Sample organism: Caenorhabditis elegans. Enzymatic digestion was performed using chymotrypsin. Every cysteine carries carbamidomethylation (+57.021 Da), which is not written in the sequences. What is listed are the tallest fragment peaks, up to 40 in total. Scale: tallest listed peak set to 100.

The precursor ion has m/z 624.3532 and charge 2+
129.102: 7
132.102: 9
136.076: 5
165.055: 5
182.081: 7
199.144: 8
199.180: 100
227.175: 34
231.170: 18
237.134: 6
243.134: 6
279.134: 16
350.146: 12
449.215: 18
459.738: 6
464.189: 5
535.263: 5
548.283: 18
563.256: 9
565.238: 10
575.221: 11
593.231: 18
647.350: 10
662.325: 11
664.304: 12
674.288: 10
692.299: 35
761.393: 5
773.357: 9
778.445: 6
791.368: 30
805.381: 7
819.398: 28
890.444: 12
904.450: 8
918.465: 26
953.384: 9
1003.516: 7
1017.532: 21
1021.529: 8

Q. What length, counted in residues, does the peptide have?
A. Peptide length = 11 residues.

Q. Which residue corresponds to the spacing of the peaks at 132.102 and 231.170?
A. Between the peaks lies a gap of 99.068, matching valine (V), for which the residue mass is 99.068.

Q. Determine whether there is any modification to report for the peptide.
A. None to report.

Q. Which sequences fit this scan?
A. {"LIENPDHVVVL": 0.99}

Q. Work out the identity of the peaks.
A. y1 at 132.102, int(VV) at 199.144, a2 at 199.180, b2 at 227.175, y2 at 231.170, int(HV) at 237.134, int(IE) at 243.134, int(PDH) at 350.146, int(PDHV) at 449.215, b8²⁺ at 459.738, int(NPDH) at 464.189, int(PDHVV) at 548.283, int(PDHVVV) at 647.350, y7 at 778.445, b7 at 819.398, b8 at 918.465, y9-H2O at 1003.516, b9 at 1017.532, y9 at 1021.529

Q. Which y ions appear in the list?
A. y1, y2, y7 and y9.

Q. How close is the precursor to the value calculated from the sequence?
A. Error in ppm: -0.2 (calculated m/z 624.3533).

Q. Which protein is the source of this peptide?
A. Tubulin gamma chain (tbg-1, P34475), residues 197 to 207.

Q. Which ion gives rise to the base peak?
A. At m/z 199.180 the ion is a2, which denotes the first 2 residues (LI), charge 1+, minus CO.